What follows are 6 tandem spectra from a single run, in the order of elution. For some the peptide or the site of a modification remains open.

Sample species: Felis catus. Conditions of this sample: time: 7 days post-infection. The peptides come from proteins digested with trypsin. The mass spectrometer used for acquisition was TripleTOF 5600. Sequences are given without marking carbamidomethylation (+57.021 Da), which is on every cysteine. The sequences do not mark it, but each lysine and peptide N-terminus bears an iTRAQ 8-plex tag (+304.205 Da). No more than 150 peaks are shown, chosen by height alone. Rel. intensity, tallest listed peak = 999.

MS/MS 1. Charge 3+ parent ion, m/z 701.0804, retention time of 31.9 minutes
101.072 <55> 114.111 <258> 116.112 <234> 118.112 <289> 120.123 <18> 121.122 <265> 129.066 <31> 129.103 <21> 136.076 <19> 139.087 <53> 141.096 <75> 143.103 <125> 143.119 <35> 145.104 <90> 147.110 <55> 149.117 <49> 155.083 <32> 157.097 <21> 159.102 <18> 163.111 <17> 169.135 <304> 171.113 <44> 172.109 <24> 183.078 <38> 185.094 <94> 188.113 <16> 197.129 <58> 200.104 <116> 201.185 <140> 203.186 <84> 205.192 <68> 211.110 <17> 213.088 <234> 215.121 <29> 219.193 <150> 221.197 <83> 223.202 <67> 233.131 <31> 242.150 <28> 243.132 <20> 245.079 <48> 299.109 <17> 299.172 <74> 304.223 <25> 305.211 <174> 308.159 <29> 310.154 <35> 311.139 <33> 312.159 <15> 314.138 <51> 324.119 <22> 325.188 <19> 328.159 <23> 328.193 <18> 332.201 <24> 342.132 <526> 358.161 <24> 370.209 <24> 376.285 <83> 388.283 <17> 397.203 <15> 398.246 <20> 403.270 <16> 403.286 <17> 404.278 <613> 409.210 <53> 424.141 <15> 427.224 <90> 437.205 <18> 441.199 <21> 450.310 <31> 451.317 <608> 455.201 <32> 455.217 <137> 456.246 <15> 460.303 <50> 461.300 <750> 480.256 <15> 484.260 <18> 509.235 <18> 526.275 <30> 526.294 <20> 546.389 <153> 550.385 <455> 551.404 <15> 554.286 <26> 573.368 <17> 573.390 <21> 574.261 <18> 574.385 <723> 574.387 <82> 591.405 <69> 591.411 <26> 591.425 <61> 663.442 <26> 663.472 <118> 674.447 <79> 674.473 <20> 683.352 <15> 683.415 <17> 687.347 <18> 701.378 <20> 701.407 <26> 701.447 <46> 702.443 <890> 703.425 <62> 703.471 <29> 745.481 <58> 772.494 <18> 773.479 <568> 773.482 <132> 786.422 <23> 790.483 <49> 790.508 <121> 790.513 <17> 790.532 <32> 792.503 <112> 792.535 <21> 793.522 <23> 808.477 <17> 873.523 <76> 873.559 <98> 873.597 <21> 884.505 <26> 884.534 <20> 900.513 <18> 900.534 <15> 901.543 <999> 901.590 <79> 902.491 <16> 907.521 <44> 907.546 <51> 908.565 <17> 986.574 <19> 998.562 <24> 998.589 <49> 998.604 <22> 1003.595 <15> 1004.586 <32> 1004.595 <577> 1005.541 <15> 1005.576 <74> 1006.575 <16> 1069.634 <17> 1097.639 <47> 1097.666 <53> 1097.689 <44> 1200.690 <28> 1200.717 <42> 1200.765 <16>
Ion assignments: 451.317 = y1 +K; 550.385 = y2 +V; 663.472 = y3 +I; 792.503 = y4 +E; 907.546 = y5 +D; 1004.595 = y6 +P; 1200.717 = y8 +PV; 404.278 = b1 +V; 461.300 = b2 +G; 574.387 = b3 +L; 773.482 = b5 +QA; 901.543 = b6 +Q; 998.589 = b7 +P; 1097.666 = b8 +V; 986.574 = y6-H2O; 884.505 = b6-NH3; 376.285 = a1; 546.389 = a3; 143.119 = internal GL-CO; 169.135 = internal PV-CO; 171.113 = internal GL; 172.109 = internal QA-CO; 185.094 = internal PD-CO; 197.129 = internal PV; 200.104 = internal QA; 213.088 = internal PD; 242.150 = internal LQ; 243.132 = internal EI; 245.079 = internal DE; 299.172 = internal GLQ; 324.119 = internal PDE-H2O; 325.188 = internal QPV; 328.159 = internal QAQ; 342.132 = internal PDE; 358.161 = internal DEI; 370.209 = internal GLQA; 409.210 = internal PVPD; 441.199 = internal VPDE; 554.286 = internal PDEIV; 101.072 = imm Q; 305.211 = cleaved tag; 114.111 = reporter ion; 116.112 = reporter ion; 118.112 = reporter ion; 121.122 = reporter ion
Proposed peptide: VGLQAQPVPDEIVK
How sure: confident, 99%

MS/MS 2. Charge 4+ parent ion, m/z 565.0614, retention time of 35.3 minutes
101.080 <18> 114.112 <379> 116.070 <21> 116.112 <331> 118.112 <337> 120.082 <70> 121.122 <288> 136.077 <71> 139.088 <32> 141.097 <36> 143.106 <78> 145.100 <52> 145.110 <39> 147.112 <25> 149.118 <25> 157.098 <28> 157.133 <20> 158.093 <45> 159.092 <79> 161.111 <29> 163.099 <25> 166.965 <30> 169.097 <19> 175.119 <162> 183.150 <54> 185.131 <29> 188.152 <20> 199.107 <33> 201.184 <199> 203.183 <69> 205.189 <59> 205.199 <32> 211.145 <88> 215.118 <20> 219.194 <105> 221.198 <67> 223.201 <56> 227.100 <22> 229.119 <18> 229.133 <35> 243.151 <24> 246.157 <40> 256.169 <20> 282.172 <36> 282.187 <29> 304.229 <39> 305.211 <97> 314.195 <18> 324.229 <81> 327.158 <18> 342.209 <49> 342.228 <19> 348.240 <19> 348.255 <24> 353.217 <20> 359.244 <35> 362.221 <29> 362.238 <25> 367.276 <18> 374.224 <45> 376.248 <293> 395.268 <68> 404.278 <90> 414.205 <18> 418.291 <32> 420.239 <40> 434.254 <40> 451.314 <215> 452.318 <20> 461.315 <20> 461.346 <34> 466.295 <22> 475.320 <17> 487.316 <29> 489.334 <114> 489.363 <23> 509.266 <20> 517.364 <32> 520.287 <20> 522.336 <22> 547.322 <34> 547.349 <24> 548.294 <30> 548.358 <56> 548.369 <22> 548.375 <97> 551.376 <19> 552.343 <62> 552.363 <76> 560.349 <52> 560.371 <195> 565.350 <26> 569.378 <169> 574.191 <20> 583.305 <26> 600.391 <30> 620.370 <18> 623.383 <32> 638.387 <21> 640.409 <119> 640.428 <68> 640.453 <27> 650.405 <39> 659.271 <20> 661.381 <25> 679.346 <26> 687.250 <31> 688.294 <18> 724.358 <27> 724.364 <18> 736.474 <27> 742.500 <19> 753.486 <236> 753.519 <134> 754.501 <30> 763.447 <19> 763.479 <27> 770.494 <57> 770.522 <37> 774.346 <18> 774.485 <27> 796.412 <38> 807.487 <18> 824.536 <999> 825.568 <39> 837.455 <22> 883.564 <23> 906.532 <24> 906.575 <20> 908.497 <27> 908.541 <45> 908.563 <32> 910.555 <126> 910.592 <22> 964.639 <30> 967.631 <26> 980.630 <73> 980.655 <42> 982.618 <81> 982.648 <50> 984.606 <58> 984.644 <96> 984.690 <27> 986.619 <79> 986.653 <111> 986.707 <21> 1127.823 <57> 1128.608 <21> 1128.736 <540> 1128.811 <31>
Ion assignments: 451.314 = y1 +K; 548.375 = y2 +P; 986.619 = y6; 661.381 = y9²⁺ +GYD; 362.238 = b1 +G; 509.266 = b2 +M[Oxidation]; 724.358 = b4 +NT; 837.455 = b5 +L; 136.077 = imm Y; 305.211 = cleaved tag; 114.112 = reporter ion; 116.112 = reporter ion; 118.112 = reporter ion; 121.122 = reporter ion; 452.318 = y1 iso1
Proposed peptide: GM[Oxidation]NTLVGYDLVPEPK
How sure: possible, 55%
Other possibilities: MGADARPLGVRAGGGGRGAAR (unlikely, 15%)
More than one sequence is compatible with the scan.

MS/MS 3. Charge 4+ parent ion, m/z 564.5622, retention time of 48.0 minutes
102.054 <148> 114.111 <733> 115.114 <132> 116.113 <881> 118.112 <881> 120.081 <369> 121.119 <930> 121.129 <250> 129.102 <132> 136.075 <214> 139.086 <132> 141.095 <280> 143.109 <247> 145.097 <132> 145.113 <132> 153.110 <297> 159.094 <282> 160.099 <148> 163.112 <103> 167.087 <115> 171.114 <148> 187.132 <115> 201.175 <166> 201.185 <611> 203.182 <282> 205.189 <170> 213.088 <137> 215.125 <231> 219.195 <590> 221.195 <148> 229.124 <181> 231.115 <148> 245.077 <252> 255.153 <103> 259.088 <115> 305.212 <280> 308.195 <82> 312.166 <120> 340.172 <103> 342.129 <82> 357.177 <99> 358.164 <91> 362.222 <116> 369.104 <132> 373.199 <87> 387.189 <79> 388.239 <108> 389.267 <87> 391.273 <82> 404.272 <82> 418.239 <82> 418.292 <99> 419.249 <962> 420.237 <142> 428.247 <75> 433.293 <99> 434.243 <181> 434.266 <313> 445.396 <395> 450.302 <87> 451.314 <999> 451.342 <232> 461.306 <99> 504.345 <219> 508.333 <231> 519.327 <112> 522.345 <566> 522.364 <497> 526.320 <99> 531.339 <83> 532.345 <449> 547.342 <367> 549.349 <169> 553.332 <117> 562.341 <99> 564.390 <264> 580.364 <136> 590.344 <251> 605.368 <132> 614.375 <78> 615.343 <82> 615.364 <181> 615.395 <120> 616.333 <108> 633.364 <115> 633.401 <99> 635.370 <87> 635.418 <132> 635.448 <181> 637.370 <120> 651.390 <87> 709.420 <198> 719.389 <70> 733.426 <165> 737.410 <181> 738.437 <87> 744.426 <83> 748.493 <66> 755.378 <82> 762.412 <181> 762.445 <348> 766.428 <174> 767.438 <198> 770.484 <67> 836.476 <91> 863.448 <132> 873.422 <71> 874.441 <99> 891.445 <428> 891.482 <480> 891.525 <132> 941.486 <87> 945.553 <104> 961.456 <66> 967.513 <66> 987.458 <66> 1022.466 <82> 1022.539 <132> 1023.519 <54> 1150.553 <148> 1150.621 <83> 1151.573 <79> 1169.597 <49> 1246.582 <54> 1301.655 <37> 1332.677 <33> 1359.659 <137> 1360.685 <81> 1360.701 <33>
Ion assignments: 451.314 = y1 +K; 522.364 = y2 +A; 635.448 = y3 +I; 553.332 = y7²⁺; 419.249 = b1 +N; 532.345 = b2 +L; 633.401 = b3 +T; 762.445 = b4 +E; 891.482 = b5 +E; 1022.539 = b6 +M; 1150.553 = b8 +AG; 744.426 = b4-H2O; 874.441 = b5-NH3; 1360.685 = b10-H2O; 504.345 = a2; 358.164 = internal LDE; 114.111 = reporter ion; 115.114 = reporter ion; 116.113 = reporter ion; 118.112 = reporter ion; 121.119 = reporter ion
Proposed peptide: NLTEEMAGLDEIIAK
How sure: confident, 99%

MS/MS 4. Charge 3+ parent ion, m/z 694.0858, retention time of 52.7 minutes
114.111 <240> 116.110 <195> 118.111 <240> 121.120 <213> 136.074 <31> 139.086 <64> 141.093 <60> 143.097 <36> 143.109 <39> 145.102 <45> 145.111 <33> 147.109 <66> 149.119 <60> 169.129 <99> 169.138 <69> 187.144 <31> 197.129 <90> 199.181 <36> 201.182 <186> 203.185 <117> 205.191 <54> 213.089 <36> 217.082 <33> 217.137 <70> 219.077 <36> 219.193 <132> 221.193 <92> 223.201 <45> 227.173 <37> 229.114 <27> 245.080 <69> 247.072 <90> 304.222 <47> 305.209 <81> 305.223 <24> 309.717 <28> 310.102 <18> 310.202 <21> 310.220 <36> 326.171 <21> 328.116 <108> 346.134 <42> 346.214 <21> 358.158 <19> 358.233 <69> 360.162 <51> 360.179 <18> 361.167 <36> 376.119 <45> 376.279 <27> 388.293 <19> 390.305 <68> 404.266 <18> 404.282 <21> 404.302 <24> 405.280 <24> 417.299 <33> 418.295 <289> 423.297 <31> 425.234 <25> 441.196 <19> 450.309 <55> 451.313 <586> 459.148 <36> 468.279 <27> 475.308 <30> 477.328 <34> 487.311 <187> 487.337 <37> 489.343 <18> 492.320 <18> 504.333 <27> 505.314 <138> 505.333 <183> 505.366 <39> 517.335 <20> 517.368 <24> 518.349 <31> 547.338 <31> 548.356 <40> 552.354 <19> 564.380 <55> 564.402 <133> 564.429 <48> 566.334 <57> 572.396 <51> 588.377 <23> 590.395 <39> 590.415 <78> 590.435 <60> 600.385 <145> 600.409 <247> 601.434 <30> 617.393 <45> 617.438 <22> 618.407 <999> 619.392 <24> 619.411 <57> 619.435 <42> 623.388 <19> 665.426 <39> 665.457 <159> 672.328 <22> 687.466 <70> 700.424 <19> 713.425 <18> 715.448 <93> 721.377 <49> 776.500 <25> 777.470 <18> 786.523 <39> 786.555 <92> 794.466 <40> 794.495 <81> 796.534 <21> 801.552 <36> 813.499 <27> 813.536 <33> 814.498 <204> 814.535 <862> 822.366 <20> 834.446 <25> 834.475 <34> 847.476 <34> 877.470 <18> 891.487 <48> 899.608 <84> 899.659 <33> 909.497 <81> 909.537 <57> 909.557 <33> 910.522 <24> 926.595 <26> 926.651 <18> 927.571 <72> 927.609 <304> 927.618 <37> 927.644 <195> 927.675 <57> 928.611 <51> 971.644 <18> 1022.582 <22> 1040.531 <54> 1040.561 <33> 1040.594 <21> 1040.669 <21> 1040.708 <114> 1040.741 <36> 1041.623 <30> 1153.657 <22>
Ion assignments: 451.313 = y1 +K; 564.402 = y2 +L; 665.457 = y3 +T; 794.495 = y4 +E; 909.537 = y5 +D; 1040.561 = y6 +M; 1153.657 = y7 +L; 418.295 = b1 +I; 505.333 = b2 +S; 618.407 = b3 +L; 814.535 = b5 +PV; 927.618 = b6 +I; 1040.708 = b7 +L; 777.470 = y4-NH3; 487.311 = b2-H2O; 600.409 = b3-H2O; 796.534 = b5-H2O; 390.305 = a1; 477.328 = a2; 590.415 = a3; 197.129 = internal PV; 199.181 = internal IL-CO; 227.173 = internal IL; 360.162 = internal LMD; 376.119 = internal MDE; 423.297 = internal LPVI; 114.111 = reporter ion; 116.110 = reporter ion; 118.111 = reporter ion; 121.120 = reporter ion; 619.411 = b3 iso1
Proposed peptide: ISLPVILMDETLK
How sure: confident, 99%

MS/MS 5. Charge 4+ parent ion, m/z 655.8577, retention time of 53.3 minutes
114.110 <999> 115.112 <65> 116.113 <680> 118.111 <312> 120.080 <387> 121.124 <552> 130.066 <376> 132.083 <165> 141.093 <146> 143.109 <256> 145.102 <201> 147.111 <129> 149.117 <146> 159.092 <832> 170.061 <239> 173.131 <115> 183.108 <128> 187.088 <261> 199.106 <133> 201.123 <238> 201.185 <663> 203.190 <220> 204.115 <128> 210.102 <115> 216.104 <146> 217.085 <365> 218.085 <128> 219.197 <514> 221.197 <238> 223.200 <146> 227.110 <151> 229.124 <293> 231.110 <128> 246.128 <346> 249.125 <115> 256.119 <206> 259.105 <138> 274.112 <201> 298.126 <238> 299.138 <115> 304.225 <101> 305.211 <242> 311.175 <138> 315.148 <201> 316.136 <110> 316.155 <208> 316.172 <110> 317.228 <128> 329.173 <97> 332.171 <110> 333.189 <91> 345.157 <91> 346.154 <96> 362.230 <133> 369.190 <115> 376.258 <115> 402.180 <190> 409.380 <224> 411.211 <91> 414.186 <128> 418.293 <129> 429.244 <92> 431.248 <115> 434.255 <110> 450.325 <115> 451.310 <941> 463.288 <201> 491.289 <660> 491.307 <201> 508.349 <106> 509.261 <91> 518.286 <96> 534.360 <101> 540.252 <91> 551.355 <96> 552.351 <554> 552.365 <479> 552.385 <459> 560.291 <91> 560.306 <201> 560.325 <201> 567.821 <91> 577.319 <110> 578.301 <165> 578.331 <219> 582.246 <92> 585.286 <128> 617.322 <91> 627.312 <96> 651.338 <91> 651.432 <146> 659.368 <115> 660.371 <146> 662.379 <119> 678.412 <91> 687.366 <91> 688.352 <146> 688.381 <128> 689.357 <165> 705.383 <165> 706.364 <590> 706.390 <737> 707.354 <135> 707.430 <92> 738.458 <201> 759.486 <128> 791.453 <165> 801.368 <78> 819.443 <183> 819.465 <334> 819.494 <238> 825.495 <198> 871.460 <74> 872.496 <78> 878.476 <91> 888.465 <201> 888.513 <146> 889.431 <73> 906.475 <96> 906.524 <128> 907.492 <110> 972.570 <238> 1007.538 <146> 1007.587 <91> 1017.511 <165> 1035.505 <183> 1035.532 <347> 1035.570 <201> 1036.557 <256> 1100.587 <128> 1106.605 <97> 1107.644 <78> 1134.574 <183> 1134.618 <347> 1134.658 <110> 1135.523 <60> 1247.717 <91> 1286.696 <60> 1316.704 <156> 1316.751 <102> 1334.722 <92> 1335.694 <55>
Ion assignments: 451.310 = y1 +K; 552.365 = y2 +T; 651.432 = y3 +V; 738.458 = y4 +S; 825.495 = y5 +S; 972.570 = y6 +F; 1286.696 = y8 +WQ; 687.366 = y9²⁺ +S; 491.289 = b1 +W; 578.331 = b2 +S; 706.390 = b3 +Q; 819.465 = b4 +L; 1035.532 = b6 +SE; 1134.618 = b7 +V; 1334.722 = b9 +LS; 534.360 = y2-H2O; 560.306 = b2-H2O; 688.381 = b3-H2O; 689.357 = b3-NH3; 1017.511 = b6-H2O; 1316.704 = b9-H2O; 463.288 = a1; 1007.538 = a6; 1106.605 = a7; 159.092 = imm W; 305.211 = cleaved tag; 114.110 = reporter ion; 115.112 = reporter ion; 116.113 = reporter ion; 118.111 = reporter ion
Proposed peptide: WSQLSEVLSWQFSSVTK
How sure: confident, 99%

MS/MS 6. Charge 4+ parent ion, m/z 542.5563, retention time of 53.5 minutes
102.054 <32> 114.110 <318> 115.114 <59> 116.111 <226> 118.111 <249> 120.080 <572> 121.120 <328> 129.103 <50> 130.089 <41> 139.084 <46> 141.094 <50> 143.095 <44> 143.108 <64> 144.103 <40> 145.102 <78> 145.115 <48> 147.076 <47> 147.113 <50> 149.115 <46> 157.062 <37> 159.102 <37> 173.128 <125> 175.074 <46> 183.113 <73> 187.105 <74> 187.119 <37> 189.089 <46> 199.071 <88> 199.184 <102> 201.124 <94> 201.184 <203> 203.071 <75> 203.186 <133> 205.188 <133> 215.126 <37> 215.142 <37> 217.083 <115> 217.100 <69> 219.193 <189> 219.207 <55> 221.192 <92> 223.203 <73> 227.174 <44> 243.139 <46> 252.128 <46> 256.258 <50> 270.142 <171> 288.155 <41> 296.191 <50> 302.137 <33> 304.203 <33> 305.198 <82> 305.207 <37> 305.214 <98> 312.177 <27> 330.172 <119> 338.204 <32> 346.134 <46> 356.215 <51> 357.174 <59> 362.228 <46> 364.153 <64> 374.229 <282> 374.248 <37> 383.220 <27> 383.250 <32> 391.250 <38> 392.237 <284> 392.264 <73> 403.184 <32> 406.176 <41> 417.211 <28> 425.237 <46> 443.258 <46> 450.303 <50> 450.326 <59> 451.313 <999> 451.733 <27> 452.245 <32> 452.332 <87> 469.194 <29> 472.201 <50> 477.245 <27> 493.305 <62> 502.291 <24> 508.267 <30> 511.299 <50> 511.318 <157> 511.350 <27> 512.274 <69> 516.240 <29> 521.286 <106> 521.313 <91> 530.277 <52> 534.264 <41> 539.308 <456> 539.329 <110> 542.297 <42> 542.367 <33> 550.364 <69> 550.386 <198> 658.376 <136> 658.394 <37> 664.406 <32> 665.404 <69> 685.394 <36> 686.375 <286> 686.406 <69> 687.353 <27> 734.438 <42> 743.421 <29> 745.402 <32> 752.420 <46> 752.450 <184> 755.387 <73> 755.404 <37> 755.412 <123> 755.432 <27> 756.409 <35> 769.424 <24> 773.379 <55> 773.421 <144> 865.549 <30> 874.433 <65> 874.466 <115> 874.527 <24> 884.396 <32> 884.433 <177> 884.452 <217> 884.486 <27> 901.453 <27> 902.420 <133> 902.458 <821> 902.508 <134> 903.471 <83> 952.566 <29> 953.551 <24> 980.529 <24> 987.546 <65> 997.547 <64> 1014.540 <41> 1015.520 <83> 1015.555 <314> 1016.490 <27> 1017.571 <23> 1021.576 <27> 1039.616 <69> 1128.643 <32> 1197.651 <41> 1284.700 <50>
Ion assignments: 451.313 = y1 +K; 550.386 = y2 +V; 665.404 = y3 +D; 752.450 = y4 +S; 952.566 = y6 +SI; 392.237 = b1 +S; 539.308 = b2 +F; 686.375 = b3 +F; 773.421 = b4 +S; 902.458 = b5 +E; 1015.555 = b6 +I; 734.438 = y4-H2O; 1021.576 = y7-H2O; 511.299 = y7-H2O²⁺; 521.313 = b2-H2O; 755.412 = b4-H2O; 884.452 = b5-H2O; 997.547 = b6-H2O; 1197.651 = b8-H2O; 1284.700 = b9-H2O; 511.318 = a2; 658.376 = a3; 987.546 = a6; 173.128 = internal IS-CO; 183.113 = internal IS-H2O; 199.071 = internal SE-H2O; 201.124 = internal IS; 217.083 = internal SE; 227.174 = internal II; 270.142 = internal ISS-H2O; 288.155 = internal ISS; 338.204 = internal EII-H2O; 356.215 = internal EII; 102.054 = imm E; 114.110 = reporter ion; 115.114 = reporter ion; 116.111 = reporter ion; 118.111 = reporter ion; 121.120 = reporter ion; 756.409 = b4-H2O iso1
Proposed peptide: SFFSEIISSISDVK
How sure: confident, 99%